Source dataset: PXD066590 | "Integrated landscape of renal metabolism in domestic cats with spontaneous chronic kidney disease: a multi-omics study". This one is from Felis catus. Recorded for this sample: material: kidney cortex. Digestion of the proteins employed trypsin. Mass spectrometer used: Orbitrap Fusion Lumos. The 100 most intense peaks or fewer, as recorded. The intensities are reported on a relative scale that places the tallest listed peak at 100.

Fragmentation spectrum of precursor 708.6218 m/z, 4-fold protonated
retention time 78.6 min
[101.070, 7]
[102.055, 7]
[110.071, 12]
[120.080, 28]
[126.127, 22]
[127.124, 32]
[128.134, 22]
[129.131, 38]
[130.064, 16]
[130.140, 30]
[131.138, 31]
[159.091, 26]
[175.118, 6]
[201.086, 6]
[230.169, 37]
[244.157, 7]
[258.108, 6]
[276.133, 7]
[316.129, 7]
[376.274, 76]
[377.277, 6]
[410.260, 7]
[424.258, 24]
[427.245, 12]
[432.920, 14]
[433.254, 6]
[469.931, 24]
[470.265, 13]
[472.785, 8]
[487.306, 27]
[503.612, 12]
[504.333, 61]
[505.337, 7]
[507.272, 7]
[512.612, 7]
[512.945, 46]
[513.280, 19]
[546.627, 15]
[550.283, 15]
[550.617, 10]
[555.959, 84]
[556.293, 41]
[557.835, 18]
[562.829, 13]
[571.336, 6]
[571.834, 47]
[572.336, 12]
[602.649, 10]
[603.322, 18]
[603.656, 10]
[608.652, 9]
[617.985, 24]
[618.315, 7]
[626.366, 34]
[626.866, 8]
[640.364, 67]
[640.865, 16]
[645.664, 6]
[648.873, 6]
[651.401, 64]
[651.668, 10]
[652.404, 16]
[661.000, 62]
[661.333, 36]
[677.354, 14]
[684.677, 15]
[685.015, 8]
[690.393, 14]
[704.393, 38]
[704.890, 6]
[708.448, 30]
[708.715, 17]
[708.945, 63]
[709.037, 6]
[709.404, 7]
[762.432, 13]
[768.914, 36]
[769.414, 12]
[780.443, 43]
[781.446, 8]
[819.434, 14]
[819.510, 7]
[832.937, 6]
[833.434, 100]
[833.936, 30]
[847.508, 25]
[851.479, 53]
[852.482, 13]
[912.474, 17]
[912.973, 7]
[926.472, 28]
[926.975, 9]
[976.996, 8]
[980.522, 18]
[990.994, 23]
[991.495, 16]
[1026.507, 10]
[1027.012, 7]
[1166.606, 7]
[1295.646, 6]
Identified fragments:
376.274: y1 +K[+229.1629]
504.333: y2 +Q
651.401: y3 +F
780.443: y4 +E
851.479: y5 +A
980.522: y6 +E
1166.606: y7 +W
1295.646: y8 +E
847.508: b3 +[+229.1629]-EMK[+229.1629]
424.258: b3^2+
472.785: b4^2+ +P
571.834: b6^2+ +PT
640.364: b7^2+ +H
427.245: b7^3+
704.393: b8^2+ +Q
469.931: b8^3+
768.914: b9^2+ +E
512.945: b9^3+
833.434: b10^2+ +E
555.959: b10^3+
926.472: b11^2+ +W
617.985: b11^3+
990.994: b12^2+ +E
661.000: b12^3+
1026.507: b13^2+ +A
684.677: b13^3+
487.306: y2-NH3
244.157: y2-NH3^2+
762.432: y4-H2O
562.829: b6-H2O^2+
819.510: a3
201.086: int EA
258.108: int QE
276.133: int FQ
316.129: int EW
101.070: imm(Q)
102.055: imm(E)
110.071: imm(H)
120.080: imm(F)
159.091: imm(W)
230.169: tag ion
126.127: reporter ion
127.124: reporter ion
128.134: reporter ion
129.131: reporter ion
130.140: reporter ion
131.138: reporter ion
377.277: y1 isotope
470.265: b8^3+ isotope
505.337: y2 isotope
513.280: b9^3+ isotope
556.293: b10^3+ isotope
572.336: b6^2+ isotope
618.315: b11^3+ isotope
640.865: b7^2+ isotope
652.404: y3 isotope
661.333: b12^3+ isotope
685.015: b13^3+ isotope
704.890: b8^2+ isotope
769.414: b9^2+ isotope
781.446: y4 isotope
833.936: b10^2+ isotope
852.482: y5 isotope
926.975: b11^2+ isotope
991.495: b12^2+ isotope
1027.012: b13^2+ isotope
Proposed peptide: [+229.1629]-EMK[+229.1629]PPTHQEEWEAEFQK[+229.1629] (99%)
Mods: a TMT 6/10/11-plex tag on the N-terminus, a TMT 6/10/11-plex tag on K3 and a TMT 6/10/11-plex tag on K17 | Precursor mass error: +0.4 ppm | Explained intensity: 79% | Cleavages seen: 13 of 16 | Measured neutral mass: 2830.458 Da | Order taken from the database: E1-K3, P5-T6